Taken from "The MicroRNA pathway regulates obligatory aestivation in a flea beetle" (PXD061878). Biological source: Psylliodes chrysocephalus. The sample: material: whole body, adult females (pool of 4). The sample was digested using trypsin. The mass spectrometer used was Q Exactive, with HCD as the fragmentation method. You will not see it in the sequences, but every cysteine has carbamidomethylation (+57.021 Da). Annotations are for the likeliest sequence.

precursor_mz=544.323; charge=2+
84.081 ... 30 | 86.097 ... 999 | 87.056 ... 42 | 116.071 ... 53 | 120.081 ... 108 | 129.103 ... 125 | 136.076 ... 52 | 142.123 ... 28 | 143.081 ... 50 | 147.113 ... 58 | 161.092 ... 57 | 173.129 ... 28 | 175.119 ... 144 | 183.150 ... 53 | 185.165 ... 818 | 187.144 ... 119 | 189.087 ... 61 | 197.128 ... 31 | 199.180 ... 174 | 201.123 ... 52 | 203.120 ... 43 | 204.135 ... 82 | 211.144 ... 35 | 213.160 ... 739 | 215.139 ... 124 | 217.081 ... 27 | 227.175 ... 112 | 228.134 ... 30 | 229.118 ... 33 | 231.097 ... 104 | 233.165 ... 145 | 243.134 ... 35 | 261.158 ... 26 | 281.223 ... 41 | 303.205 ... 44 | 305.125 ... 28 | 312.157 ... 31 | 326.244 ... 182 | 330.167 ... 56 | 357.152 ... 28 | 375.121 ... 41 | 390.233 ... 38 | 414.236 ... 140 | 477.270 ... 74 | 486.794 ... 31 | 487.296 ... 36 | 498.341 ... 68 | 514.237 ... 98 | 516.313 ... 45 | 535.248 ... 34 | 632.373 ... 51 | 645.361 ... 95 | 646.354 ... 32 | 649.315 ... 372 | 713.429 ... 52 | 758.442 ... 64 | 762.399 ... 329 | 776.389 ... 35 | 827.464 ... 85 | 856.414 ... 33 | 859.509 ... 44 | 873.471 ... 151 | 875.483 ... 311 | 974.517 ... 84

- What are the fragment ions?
  84.081 -> K-NH3 immonium, 86.097 -> L/I immonium, 129.103 -> y1-H2O+, 147.113 -> y1+, 185.165 -> a2+, 199.180 -> int. II-CO, 204.135 -> y2+, 213.160 -> b2+, 227.175 -> int. II, 303.205 -> y3+, 326.244 -> b3+, 390.233 -> y4+, 477.270 -> y5+, 649.315 -> y7+, 762.399 -> y8+, 875.483 -> y9+

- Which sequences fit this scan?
  VIILGDSSVGK, 99%

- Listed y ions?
  y1, y2, y3, y4, y5, y7, y8 and y9.

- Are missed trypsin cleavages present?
  Missed sites: 0.

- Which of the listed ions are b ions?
  b2 and b3.

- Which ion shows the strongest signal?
  The signal at m/z 86.097 corresponds to L/I immonium, namely the immonium ion of leucine or isoleucine.